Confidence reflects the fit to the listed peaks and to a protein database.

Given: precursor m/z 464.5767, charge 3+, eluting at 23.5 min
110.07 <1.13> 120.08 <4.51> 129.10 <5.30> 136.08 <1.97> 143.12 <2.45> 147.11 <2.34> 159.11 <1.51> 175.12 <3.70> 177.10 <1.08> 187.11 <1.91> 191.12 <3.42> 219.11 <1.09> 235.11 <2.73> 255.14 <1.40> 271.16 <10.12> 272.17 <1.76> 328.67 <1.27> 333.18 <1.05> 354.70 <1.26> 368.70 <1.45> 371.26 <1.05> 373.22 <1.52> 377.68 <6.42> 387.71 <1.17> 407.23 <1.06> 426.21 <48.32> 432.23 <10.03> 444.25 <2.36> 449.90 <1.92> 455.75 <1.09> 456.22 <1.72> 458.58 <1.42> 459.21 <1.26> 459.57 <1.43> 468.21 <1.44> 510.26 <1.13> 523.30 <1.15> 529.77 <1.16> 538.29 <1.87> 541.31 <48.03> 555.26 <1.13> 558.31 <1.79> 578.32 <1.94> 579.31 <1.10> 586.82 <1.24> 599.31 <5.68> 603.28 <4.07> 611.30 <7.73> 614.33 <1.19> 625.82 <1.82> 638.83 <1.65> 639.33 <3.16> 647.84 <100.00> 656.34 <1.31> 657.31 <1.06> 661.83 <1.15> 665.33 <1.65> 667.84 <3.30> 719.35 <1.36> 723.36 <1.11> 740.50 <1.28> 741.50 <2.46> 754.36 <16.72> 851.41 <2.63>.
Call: PPGRAWADPATPR
Est. probability: 0.99
PTMs: none | Theoretical neutral mass: 1390.7106 Da | Precursor mass error: -1.7 ppm | Share of listed intensity explained: 71%
Fragment matches: 647.84 (y12^2), 426.21 (b8^2), 541.31 (y5), 271.16 (y5^2), 432.23 (y12^3), 599.31 (y11^2), 175.12 (y1), 639.33 (int(PGRAWA)), 851.41 (b8), 444.25 (y4), 272.17 (y2), 638.83 (y12-H2O^2), 373.22 (y3), 368.70 (b7^2), 458.58 (precursor-H2O^3), 255.14 (y2-NH3), 656.34 (y6), 328.67 (y6^2), 523.30 (y5-H2O), 510.26 (b10^2), 177.10 (b2-H2O), 333.18 (b6^2)

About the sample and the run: Fragmentation | HCD. Origin: chemical peptide synthesis.